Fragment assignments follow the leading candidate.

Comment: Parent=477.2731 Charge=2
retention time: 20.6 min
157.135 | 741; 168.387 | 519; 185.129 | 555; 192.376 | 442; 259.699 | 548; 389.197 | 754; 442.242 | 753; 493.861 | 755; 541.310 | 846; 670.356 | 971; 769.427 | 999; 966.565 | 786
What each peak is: 442.24 (y(4)), 541.31 (y(5)), 670.36 (y(6)), 769.43 (y(7)), 185.13 (b(2)), 157.14 (a(2))
Shortlist: {"AIVEVTGHK": "high"}
PTMs: none; Error: -2.7 ppm

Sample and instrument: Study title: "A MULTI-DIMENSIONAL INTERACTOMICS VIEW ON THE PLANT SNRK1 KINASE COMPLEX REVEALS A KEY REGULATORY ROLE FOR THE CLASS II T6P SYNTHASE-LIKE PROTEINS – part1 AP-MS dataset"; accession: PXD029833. Material from Arabidopsis thaliana was analysed. The digestion used trypsin.